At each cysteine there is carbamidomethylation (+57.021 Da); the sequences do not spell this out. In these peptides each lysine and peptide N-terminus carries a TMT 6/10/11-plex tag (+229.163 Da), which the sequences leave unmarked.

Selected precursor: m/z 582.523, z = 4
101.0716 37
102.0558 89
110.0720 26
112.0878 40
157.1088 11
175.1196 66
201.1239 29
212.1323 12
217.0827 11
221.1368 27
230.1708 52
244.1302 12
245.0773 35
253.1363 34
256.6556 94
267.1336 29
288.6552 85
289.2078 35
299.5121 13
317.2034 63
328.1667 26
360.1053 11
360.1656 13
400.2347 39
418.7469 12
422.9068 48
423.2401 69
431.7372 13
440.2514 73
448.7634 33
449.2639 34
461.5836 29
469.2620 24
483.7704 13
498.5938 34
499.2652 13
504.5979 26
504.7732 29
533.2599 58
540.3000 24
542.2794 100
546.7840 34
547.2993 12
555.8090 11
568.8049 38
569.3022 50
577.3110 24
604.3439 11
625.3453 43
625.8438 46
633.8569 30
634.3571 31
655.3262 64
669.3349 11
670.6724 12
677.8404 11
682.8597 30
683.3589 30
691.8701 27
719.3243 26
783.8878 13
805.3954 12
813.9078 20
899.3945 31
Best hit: SM(ox)S(ph)ADEDLQEPSRRPQR (probable, 95%)
PTMs: oxidation on M2 and phosphorylation on S3 | Bonds covered: 6 of 16 | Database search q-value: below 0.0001 | Taxon: Mus musculus | Order taken from the database: M2-D7, Q9-E10, P11-R14, P15-Q16
What each peak is: 101.0716 is imm(Q), 102.0558 is imm(E), 112.0878 is imm(R-NH3), 157.1088 is y1-H2O, 175.1196 is y1, 230.1708 is cleaved tag, 289.2078 is a1, 299.5121 is y7+++, 317.2034 is b1, 360.1053 is DED internal, 400.2347 is y3, 422.9068 is y10+++, 423.2401 is y10+++ iso1, 440.2514 is y7-NH3++, 448.7634 is y7++, 449.2639 is y7++ iso1, 504.7732 is y8-NH3++, 533.2599 is b3-H3PO4, 568.8049 is y9-NH3++, 569.3022 is y9-NH3++ iso1, 577.3110 is y9++, 625.3453 is y10-NH3++, 625.8438 is y10-NH3++ iso1, 633.8569 is y10++, 634.3571 is y10++ iso1, 682.8597 is y11-NH3++, 683.3589 is y11-NH3++ iso1, 719.3243 is b5-H3PO4

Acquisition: Sample source (organism): Mus musculus. Experimental condition: method: TMT labelled, phosphopeptide enrichment, LC-MS/MS. Proteins were digested with trypsin. Spectra were acquired by HCD fragmentation.